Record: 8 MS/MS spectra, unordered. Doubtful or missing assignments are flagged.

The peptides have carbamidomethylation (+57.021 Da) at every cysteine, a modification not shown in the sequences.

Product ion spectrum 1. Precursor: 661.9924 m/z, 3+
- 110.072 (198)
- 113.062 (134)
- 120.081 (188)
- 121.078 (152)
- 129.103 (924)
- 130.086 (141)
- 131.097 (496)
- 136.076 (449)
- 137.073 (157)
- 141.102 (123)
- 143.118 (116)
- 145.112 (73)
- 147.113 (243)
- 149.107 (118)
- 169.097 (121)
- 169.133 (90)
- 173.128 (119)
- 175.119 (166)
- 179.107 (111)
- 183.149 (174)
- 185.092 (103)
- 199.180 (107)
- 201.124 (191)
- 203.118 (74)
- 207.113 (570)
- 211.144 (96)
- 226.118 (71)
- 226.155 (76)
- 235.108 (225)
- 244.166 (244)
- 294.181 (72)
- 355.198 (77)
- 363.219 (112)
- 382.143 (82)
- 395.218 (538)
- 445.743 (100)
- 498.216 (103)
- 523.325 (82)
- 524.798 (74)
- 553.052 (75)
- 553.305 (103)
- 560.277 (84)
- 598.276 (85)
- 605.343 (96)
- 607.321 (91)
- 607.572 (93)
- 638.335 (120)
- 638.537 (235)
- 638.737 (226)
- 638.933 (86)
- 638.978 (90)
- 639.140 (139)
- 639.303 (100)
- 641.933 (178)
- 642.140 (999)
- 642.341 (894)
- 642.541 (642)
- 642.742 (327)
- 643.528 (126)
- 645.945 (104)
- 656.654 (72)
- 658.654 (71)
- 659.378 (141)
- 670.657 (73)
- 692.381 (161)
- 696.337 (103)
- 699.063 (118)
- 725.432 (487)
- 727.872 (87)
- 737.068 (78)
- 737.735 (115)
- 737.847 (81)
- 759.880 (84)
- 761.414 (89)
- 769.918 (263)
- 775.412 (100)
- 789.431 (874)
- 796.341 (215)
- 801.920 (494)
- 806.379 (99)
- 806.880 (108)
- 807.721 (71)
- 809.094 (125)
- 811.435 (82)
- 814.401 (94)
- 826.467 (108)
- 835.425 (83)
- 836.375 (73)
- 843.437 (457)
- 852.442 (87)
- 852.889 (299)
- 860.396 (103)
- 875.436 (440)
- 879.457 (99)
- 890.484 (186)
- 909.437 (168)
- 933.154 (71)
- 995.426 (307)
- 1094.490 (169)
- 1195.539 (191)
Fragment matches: none
Leading candidate: no confident match

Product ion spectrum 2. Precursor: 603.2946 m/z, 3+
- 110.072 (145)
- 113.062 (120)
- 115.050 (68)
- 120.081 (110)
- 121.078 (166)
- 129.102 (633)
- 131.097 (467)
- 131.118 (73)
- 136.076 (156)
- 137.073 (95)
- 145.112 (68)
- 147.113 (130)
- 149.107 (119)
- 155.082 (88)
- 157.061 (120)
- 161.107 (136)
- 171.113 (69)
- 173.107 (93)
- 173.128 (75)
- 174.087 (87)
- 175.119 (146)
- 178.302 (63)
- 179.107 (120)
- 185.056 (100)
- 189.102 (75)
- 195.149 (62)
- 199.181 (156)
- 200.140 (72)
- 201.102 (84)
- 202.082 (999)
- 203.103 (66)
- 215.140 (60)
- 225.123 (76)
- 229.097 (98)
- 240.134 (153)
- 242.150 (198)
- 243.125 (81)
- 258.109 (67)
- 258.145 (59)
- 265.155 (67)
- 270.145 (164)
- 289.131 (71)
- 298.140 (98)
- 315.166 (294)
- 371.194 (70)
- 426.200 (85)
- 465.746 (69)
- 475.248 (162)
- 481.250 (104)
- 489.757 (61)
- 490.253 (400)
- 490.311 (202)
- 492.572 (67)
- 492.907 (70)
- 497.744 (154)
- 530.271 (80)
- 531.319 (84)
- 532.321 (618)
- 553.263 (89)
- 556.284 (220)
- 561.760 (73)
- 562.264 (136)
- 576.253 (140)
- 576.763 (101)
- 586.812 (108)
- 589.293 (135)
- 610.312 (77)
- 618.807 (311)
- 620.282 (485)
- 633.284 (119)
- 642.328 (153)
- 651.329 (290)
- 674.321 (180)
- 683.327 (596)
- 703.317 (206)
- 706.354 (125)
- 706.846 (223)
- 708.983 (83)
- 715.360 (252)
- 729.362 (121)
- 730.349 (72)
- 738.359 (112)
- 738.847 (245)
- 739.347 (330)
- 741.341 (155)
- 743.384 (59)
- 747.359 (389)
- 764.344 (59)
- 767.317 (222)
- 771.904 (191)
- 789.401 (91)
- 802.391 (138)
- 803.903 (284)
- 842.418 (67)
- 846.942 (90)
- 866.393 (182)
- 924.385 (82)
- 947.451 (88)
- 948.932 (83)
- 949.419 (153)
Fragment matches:
ion	m/z
y1 +R	175.119
y5	620.282
y6 +M[Oxidation]	767.317
y7 +V	866.393
y8++ +K	497.744
y9++ +E	562.264
y10++ +L	618.807
y11++ +E	683.327
y12++ +Q	747.359
y13++ +L	803.903
b2 +SN	202.082
b3 +L	315.166
y5-CH4SO	556.284
y6-CH4SO	703.317
y7-CH4SO	802.391
y8-CH4SO++	465.746
y9-CH4SO++	530.271
y9-H2O++	553.263
y10-CH4SO++	586.812
y11-CH4SO++	651.329
y11-H2O++	674.321
y12-CH4SO++	715.360
y12-H2O++	738.359
y12-NH3++	738.847
y13-CH4SO++	771.904
b2-NH3	185.056
b3-NH3	298.140
b4-NH3	426.200
a2	174.087
internal LQE	371.194
y12-NH3++ isotope	739.347
Leading candidate: SNLQELEKVM[Oxidation]PNSM[Oxidation]R
Estimated probability: 0.99
Alternative assignments: none
PTMs: oxidation on M10 and oxidation on M14 | Theoretical neutral mass: 1806.8604 Da

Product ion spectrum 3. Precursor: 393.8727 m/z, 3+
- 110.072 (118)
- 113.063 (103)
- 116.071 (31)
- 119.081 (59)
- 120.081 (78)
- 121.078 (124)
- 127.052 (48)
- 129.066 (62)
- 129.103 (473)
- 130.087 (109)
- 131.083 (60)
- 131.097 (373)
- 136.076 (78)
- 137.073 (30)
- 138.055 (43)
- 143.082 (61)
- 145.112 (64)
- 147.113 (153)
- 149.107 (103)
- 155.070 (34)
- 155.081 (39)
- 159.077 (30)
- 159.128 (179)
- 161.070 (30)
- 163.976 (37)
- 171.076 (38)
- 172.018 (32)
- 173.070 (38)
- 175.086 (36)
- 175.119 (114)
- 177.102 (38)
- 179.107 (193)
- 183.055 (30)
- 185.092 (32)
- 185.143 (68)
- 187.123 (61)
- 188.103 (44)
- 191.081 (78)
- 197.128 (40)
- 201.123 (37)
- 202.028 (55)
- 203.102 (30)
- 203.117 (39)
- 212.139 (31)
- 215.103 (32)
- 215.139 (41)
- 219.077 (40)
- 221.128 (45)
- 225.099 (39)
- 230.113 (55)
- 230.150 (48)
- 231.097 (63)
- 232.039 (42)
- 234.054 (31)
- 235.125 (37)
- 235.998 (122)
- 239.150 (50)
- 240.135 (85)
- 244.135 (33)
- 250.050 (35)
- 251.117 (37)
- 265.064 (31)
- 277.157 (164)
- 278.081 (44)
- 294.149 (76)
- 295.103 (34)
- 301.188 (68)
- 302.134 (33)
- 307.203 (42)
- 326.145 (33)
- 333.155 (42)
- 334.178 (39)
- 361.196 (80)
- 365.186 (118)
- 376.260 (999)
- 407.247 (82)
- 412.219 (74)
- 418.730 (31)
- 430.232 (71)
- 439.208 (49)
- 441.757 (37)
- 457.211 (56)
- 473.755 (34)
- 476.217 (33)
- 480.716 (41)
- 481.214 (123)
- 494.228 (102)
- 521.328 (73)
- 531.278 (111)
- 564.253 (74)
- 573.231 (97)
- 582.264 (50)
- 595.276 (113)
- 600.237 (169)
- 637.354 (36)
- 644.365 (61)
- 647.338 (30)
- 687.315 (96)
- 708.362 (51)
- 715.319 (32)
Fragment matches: none
Leading candidate: no peptide assigned

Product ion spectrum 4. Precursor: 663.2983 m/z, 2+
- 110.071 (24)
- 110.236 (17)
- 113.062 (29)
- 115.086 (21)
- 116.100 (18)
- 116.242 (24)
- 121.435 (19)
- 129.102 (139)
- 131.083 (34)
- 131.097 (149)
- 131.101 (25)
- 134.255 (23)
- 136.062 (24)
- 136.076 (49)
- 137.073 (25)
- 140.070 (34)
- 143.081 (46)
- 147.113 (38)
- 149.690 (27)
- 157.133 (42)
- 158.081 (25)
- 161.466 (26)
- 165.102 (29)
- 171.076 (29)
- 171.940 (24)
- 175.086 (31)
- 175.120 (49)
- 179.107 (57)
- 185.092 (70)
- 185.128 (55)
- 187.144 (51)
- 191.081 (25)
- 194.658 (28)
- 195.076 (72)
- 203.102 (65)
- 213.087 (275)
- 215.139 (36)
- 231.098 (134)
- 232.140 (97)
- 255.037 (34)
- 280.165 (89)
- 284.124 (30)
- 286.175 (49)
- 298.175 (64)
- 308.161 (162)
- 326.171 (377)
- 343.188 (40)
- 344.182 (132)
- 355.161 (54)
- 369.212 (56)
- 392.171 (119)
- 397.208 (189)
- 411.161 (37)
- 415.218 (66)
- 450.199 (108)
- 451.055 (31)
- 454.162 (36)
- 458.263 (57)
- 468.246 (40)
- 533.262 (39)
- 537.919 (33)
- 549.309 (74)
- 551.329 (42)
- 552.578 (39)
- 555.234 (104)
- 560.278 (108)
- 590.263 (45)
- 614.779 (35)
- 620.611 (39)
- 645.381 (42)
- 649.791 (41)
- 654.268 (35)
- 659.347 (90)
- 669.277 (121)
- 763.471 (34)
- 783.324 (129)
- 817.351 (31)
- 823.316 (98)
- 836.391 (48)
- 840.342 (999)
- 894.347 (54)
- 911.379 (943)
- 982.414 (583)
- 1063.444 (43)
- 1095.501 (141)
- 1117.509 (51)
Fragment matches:
ion	m/z
y1 +R	175.120
y2 +G	232.140
y3 +C	392.171
y4 +Y	555.234
y5 +N	669.277
y6 +N	783.324
y7 +G	840.342
y8 +A	911.379
y9 +A	982.414
y10 +L	1095.501
b2 +ET	231.098
b3 +L	344.182
b4 +A	415.218
y7-NH3	823.316
y8-NH3	894.347
y11-NH3++	590.263
b2-H2O	213.087
b3-H2O	326.171
b4-H2O	397.208
b5-H2O	468.246
a2	203.102
internal AA-CO	115.086
internal AA	143.081
internal LA-CO	157.133
internal LA	185.128
internal TL-CO	187.144
internal TL	215.139
internal TLA	286.175
Imm-Y	136.076
Leading candidate: ETLAAGNNYCGR
Estimated probability: 0.99
Alternative assignments: none
PTMs: only the fixed ones | Theoretical neutral mass: 1324.5830 Da

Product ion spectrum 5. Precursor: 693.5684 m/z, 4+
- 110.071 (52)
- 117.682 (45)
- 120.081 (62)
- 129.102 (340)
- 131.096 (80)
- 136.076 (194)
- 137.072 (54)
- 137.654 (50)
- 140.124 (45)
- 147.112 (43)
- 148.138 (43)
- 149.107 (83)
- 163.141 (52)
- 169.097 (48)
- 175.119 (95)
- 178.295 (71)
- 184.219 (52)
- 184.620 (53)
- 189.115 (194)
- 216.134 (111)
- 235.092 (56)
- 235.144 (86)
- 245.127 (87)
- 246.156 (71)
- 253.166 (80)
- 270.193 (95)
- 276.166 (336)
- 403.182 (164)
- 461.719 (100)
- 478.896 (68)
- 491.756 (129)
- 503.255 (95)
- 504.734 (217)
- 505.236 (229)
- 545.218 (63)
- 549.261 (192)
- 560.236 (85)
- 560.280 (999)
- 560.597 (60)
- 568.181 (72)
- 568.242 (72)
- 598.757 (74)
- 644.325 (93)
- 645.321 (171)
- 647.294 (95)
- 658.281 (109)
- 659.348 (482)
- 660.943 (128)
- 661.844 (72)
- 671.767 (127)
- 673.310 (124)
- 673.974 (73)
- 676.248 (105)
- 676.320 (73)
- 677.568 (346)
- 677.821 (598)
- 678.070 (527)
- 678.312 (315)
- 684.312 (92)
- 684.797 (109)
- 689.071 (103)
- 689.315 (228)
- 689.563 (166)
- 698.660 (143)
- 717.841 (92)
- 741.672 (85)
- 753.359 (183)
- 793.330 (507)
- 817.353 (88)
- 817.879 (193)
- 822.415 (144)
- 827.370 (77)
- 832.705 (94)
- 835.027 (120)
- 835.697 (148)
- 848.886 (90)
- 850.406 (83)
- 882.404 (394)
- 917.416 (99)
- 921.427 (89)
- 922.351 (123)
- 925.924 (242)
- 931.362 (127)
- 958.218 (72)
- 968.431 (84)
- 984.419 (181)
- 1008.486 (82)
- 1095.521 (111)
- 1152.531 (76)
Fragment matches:
ion	m/z
y1 +R	175.119
y2 +T	276.166
y5 +SGE	549.261
y6 +E	678.312
y7 +D	793.330
y8 +K	921.427
y9++ +S	504.734
b2 +IR	270.193
b9++	491.756
b13++	717.841
b13+++	478.896
b14++ +A	753.359
b15++ +E	817.879
b16++ +E	882.404
b17++ +S	925.924
b19+++ +KD	698.660
b20+++ +E	741.672
b23+++ +SGE	832.705
b2-NH3	253.166
b17-NH3++	917.416
prec-CH4SO++++	677.568
prec-H2O++++	689.071
Imm-F	120.081
y9++ isotope	505.236
prec-CH4SO++++ isotope	677.821
prec-CH4SO++++ 2nd isotope	678.070
prec-H2O++++ isotope	689.315
prec-H2O++++ 2nd isotope	689.563
Leading candidate: IRPAGSREDM[Oxidation]TFGAEESKDESGETR
Estimated probability: 0.99
Alternative assignments: none
PTMs: oxidation on M10 | Theoretical neutral mass: 2770.2464 Da

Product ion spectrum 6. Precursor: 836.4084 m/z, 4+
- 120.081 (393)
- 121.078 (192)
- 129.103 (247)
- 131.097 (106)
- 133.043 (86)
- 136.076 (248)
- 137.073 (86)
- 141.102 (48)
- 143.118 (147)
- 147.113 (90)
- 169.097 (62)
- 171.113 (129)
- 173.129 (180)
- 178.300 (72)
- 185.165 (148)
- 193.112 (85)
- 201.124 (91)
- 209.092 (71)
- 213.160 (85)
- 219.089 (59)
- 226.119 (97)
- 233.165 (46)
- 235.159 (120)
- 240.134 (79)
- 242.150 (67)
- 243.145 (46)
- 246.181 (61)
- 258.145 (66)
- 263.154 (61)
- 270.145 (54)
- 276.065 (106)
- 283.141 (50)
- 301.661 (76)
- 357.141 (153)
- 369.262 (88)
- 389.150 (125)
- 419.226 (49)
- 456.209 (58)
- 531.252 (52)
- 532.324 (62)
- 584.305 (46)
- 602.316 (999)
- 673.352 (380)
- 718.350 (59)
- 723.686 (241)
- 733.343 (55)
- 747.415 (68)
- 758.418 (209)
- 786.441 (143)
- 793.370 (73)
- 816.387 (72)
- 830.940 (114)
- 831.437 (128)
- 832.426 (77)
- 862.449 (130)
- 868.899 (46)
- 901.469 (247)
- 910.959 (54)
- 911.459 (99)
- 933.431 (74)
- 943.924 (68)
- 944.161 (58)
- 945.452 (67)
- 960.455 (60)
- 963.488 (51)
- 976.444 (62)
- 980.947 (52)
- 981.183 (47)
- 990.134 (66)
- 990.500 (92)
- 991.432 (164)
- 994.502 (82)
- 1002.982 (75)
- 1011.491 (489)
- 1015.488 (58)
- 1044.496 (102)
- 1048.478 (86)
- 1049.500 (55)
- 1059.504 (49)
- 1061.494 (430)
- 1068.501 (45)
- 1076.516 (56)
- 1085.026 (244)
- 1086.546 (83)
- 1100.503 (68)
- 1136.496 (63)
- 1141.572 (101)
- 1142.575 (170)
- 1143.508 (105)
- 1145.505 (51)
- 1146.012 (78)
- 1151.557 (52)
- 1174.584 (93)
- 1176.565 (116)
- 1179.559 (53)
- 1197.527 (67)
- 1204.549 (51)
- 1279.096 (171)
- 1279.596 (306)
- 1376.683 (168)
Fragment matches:
ion	m/z
y1 +K	147.113
y2 +V	246.181
y6	602.316
y6++	301.661
y7 +A	673.352
y8 +L	786.441
y9 +D	901.469
y10 +C	1061.494
y10++	531.252
y11 +L	1174.584
y13++ +NF	718.350
b3 +RLV	369.262
b4 +Y	532.324
b6 +TN	747.415
b7 +D	862.449
b8 +Q	990.500
b10 +GE	1176.565
b12 +TV	1376.683
b15++ +KGV	830.940
b16++ +C	910.959
b18++ +SN	1011.491
b19++ +F	1085.026
b19+++	723.686
b20++ +L	1141.572
b22++ +CD	1279.096
y1-H2O	129.103
y6-H2O	584.305
b18-NH3++	1002.982
b19-NH3++	1076.516
internal AP-CO	141.102
internal AP	169.097
internal TV-CO	173.129
internal LV-CO	185.165
internal TV	201.124
internal LV	213.160
internal APG	226.119
internal CD	276.065
internal PGSD	357.141
internal LCD	389.150
internal PGSDV	456.209
Imm-F	120.081
Imm-C(cam)	133.043
Imm-Y	136.076
b15++ isotope	831.437
b16++ isotope	911.459
b22++ isotope	1279.596
Leading candidate: RLVYTNDQGETVKGVCSNFLCDLAPGSDVK
Estimated probability: 0.99
Alternative assignments: none
PTMs: only the fixed ones | Theoretical neutral mass: 3341.6020 Da

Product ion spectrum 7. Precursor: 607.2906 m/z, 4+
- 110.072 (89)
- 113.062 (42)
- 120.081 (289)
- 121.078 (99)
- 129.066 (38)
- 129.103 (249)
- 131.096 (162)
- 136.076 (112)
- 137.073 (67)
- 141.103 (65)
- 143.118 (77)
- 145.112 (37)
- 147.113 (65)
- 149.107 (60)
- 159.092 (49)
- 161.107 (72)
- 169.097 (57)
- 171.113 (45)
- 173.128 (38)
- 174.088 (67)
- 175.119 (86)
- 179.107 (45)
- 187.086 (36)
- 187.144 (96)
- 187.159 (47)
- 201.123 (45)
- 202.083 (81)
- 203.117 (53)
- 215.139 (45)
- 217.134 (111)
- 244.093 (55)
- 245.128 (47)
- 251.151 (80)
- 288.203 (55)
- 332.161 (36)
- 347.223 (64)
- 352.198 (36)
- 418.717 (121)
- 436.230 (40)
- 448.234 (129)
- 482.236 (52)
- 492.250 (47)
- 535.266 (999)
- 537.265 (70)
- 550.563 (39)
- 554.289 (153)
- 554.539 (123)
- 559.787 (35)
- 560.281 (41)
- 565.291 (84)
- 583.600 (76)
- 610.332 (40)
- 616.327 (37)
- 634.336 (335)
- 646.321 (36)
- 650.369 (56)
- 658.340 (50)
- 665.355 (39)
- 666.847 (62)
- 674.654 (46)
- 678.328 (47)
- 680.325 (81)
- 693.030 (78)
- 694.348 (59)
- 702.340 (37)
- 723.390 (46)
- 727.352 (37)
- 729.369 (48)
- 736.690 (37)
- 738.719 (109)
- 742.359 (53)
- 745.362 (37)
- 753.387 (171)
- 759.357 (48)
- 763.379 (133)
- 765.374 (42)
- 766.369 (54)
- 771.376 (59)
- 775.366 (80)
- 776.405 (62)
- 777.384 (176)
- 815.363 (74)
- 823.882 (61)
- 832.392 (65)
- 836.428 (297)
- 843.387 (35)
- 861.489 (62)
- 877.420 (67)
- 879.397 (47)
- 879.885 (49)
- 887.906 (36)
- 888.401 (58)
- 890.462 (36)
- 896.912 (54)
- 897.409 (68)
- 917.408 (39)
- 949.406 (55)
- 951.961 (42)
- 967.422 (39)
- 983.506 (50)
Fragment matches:
ion	m/z
y1 +R	175.119
y2 +I	288.203
y3 +C	448.234
y4 +S	535.266
y5 +V	634.336
y6 +E	763.379
y7 +N	877.420
y11++	678.328
y17+++	680.325
y20+++ +SSV	771.376
b2 +NS	202.083
b14++	775.366
b15++ +N	832.392
b16++ +E	896.912
y5-H2O	616.327
y6-H2O	745.362
y13-NH3++	777.384
b14-H2O++	766.369
b15-NH3++	823.882
b16-H2O++	887.906
b16-NH3++	888.401
a2	174.088
internal PF-CO	217.134
internal NE	244.093
internal PF	245.128
internal PFS	332.161
Imm-H	110.072
Imm-F	120.081
b16++ isotope	897.409
Leading candidate: NSSVHTETSKPFSFNEVSCIR
Estimated probability: 0.99
Alternative assignments: none
PTMs: only the fixed ones | Theoretical neutral mass: 2425.1332 Da

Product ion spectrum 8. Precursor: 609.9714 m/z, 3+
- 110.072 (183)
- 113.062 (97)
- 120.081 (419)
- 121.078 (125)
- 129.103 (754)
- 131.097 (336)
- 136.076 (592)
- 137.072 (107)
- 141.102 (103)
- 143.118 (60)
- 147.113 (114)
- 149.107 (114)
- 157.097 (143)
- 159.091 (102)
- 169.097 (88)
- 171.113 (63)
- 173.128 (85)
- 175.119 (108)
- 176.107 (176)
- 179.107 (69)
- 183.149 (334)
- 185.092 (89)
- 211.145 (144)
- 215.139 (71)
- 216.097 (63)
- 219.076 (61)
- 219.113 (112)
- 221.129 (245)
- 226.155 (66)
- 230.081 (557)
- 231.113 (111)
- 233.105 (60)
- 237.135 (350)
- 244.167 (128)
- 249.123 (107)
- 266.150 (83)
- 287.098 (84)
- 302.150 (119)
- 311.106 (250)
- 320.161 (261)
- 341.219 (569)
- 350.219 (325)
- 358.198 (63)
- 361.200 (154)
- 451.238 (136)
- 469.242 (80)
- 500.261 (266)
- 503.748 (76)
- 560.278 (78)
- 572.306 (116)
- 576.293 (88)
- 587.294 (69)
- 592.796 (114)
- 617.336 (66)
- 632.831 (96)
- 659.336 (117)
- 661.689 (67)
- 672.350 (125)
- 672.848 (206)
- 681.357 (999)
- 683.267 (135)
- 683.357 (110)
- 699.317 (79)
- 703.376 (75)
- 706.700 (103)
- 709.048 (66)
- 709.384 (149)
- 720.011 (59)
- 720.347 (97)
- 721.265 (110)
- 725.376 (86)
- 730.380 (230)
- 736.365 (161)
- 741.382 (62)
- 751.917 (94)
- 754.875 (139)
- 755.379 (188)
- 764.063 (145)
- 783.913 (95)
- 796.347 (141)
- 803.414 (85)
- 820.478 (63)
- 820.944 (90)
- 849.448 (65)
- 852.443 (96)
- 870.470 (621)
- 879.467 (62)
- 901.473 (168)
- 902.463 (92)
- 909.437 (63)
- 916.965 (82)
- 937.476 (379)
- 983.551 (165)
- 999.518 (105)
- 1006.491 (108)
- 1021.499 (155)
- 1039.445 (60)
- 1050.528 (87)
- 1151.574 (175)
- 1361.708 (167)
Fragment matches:
ion	m/z
y1 +K	147.113
y2 +P	244.167
y3 +P	341.219
y3++	171.113
y6 +EEH	736.365
y7 +L	849.448
y9 +NS	1050.528
y10 +T	1151.574
y10++	576.293
y11++ +L	632.831
y12 +P	1361.708
y12++	681.357
y13++ +M[Oxidation]	754.875
b2 +GV	157.097
b3 +Y	320.161
y2-H2O	226.155
y12-H2O++	672.350
y12-NH3++	672.848
b3-H2O	302.150
a2	129.103
Imm-H	110.072
Imm-Y	136.076
y13++ isotope	755.379
Leading candidate: GVYM[Oxidation]PLTNSLEEHPPK
Estimated probability: 0.99
Alternative assignments: none
PTMs: oxidation on M4 | Theoretical neutral mass: 1826.8873 Da

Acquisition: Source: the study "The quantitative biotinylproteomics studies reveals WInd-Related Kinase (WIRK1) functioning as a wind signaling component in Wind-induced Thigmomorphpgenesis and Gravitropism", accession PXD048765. Sample from Arabidopsis thaliana. The instrument used was Orbitrap Fusion Lumos.